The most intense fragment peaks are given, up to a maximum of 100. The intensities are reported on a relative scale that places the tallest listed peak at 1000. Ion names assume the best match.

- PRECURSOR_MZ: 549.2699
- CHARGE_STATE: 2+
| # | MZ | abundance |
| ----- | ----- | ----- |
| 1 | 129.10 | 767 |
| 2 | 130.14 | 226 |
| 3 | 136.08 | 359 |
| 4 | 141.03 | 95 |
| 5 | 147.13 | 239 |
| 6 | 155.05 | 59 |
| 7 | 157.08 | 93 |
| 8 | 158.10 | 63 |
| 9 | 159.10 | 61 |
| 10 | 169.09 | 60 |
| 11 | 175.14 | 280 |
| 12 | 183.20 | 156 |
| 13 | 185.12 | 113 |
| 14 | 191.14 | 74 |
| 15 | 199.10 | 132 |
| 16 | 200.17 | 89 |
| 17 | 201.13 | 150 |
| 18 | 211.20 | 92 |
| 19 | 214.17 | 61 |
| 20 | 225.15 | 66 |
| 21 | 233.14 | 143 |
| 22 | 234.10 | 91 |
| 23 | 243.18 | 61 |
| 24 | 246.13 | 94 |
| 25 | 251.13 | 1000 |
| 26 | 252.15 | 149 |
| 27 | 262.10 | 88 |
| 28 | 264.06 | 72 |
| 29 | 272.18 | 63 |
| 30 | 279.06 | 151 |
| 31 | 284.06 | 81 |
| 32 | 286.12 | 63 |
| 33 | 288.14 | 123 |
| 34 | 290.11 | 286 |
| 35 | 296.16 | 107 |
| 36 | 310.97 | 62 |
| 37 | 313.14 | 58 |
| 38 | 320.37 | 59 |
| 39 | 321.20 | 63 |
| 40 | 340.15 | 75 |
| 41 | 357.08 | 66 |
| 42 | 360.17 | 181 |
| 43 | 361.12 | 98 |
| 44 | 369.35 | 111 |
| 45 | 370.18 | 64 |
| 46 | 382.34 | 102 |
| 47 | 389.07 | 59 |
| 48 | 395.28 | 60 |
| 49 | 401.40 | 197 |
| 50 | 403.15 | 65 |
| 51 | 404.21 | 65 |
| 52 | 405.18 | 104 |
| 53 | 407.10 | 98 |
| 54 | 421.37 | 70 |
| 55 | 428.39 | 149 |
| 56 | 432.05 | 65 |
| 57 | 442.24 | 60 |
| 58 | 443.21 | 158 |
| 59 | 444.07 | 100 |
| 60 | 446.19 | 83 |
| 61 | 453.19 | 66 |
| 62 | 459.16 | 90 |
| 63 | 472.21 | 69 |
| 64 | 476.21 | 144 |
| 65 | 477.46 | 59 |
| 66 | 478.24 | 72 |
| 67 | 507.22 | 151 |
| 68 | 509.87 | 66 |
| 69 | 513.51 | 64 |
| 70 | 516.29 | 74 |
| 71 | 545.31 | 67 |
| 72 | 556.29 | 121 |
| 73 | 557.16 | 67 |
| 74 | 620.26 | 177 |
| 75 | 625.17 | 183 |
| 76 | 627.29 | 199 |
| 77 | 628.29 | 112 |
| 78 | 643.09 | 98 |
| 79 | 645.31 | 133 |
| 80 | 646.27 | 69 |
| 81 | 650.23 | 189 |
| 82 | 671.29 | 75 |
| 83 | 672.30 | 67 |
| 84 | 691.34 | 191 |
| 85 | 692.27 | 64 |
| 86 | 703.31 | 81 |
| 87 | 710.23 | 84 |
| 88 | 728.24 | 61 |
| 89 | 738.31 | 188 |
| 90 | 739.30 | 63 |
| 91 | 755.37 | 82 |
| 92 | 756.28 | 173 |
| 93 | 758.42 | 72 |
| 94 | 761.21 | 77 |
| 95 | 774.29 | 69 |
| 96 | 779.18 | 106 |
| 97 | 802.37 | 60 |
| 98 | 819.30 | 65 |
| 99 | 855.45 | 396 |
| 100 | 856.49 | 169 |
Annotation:
m/z 147.13: y1 +K
m/z 246.13: y2 +V
m/z 360.17: y3 +N
m/z 507.22: y4 +M(ox)
m/z 620.26: y5 +L
m/z 691.34: y6 +A
m/z 819.30: y7 +Q
m/z 279.06: b2 +DY
m/z 407.10: b3 +Q
m/z 478.24: b4 +A
m/z 738.31: b6 +LM(ox)
m/z 129.10: y1-H2O
m/z 802.37: y7-NH3
m/z 389.07: b3-H2O
m/z 251.13: a2
m/z 136.08: imm Y
m/z 692.27: y6+i
m/z 739.30: b6+i
Sequences that fit: {"DYQALM(ox)NVK": 0.99}
Mods: oxidation on M6
Calculated monoisotopic mass: 1096.5223 Da
Error: +2.7 ppm
Share of listed intensity explained: 32%
Backbone bonds with an ion: 7 of 8
Source protein: Keratin, type II cytoskeletal 4 (Krt4, P07744)
Residues the ladder does not order: D1-Y2

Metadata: The biological material was derived from Mus musculus. These spectra were measured on Orbitrap Fusion Lumos. Fragment tolerance: 0.5 m/z.